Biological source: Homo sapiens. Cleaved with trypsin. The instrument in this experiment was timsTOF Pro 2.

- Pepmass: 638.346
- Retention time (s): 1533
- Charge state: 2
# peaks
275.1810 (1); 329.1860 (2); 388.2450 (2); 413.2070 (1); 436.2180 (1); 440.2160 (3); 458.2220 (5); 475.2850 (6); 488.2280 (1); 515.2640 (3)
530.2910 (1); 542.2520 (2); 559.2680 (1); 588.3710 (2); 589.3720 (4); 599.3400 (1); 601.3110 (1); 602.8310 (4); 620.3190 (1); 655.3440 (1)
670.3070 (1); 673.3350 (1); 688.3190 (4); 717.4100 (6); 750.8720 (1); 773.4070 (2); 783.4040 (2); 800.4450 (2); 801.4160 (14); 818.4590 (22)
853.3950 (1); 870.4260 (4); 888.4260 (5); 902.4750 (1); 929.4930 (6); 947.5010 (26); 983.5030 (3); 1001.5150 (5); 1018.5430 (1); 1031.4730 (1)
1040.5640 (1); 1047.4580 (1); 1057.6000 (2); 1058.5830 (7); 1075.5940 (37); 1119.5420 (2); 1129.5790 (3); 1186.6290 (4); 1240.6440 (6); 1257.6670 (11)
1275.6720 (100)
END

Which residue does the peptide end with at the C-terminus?
The residue is lysine (K).

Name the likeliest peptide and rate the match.
AEKETELSLQK
Confidence: 99%
Also possible: -

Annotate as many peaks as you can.
b3 329.1860 | b4-H2O 440.2160 | b4 458.2220 | y4 475.2850 | b5-NH3 542.2520 | b5 559.2680 | y5 588.3710 | y10 2+ 602.8310 | b6-H2O 670.3070 | b6 688.3190 | y6 717.4100 | y7-H2O 800.4450 | y7 818.4590 | b8-H2O 870.4260 | b8 888.4260 | y8-H2O 929.4930 | y8 947.5010 | b9-H2O 983.5030 | b9 1001.5150 | y9-H2O 1057.6000 | y9-NH3 1058.5830 | y9 1075.5940 | b10 1129.5790 | y10-H2O 1186.6290 | precursor 1275.6720

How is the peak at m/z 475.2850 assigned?
What appears at m/z 475.2850 is y4, namely the last 4 residues (SLQK), charge 1+.

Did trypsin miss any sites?
Yes; the enzyme missed 1, after K3.

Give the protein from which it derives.
Tripartite motif-containing protein 29 (TRIM29, Q14134), residues 265 to 275.